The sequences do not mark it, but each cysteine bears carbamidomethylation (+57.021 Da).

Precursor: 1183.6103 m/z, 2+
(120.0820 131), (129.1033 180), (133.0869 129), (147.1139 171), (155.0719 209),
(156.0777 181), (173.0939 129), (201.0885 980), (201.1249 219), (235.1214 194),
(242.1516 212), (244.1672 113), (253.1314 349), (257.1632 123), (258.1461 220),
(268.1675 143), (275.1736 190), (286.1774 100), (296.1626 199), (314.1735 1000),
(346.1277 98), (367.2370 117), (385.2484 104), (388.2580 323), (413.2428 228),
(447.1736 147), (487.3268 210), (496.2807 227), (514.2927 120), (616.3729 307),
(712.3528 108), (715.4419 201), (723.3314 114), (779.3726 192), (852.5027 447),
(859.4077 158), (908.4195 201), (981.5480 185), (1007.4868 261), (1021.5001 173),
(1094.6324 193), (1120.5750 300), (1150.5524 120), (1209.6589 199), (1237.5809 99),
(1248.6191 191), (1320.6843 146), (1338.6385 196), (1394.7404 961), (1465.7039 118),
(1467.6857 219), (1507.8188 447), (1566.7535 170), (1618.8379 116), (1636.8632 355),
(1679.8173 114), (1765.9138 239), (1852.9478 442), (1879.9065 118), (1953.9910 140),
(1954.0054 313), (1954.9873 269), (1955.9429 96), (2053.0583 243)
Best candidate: EAIVTSEELGQDLEHVEVLQK [firm, 99%]
Modifications: none | Monoisotopic mass: 2365.2013 Da | Explained intensity: 70% | Cleavages seen: 18 of 20 | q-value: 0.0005 | Protein's organism: Homo sapiens | Neutral mass: 2365.206 Da | Order not fixed by the main ion series: E1-A2, G10-Q11
Peak annotations:
(120.0820 131) none, (129.1033 180) y1-H2O, (133.0869 129) none, (147.1139 171) y1, (155.0719 209) none,
(156.0777 181) none, (173.0939 129) a2, (201.0885 980) b2, (201.1249 219) VT internal, (235.1214 194) none,
(242.1516 212) LQ internal, (244.1672 113) none, (253.1314 349) none, (257.1632 123) y2-H2O, (258.1461 220) y2-NH3,
(268.1675 143) none, (275.1736 190) y2, (286.1774 100) a3, (296.1626 199) b3-H2O, (314.1735 1000) b3,
(346.1277 98) SEE internal, (367.2370 117) none, (385.2484 104) a4, (388.2580 323) y3, (413.2428 228) b4,
(447.1736 147) TSEE internal, (487.3268 210) y4, (496.2807 227) b5-H2O, (514.2927 120) b5, (616.3729 307) y5,
(712.3528 108) b7-H2O, (715.4419 201) y6, (723.3314 114) none, (779.3726 192) none, (852.5027 447) y7,
(859.4077 158) b8, (908.4195 201) none, (981.5480 185) y8, (1007.4868 261) none, (1021.5001 173) none,
(1094.6324 193) y9, (1120.5750 300) none, (1150.5524 120) none, (1209.6589 199) y10, (1237.5809 99) none,
(1248.6191 191) none, (1320.6843 146) y11-NH3, (1338.6385 196) none, (1394.7404 961) y12, (1465.7039 118) none,
(1467.6857 219) none, (1507.8188 447) y13, (1566.7535 170) none, (1618.8379 116) y14-H2O, (1636.8632 355) y14,
(1679.8173 114) none, (1765.9138 239) y15, (1852.9478 442) y16, (1879.9065 118) b17, (1953.9910 140) y17,
(1954.0054 313) none, (1954.9873 269) y17+i, (1955.9429 96) none, (2053.0583 243) y18

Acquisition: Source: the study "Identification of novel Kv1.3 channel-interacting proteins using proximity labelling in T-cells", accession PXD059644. organism=Homo sapiens. Sample details: strain: Jurkat clone E6-1; material: cells; medium: RPMI-1640 with 10% FBS. Proteins were proteolysed with trypsin. The instrument in this experiment was Q Exactive. Where isotope peaks gave a fragment's charge, it was converted to its singly charged m/z.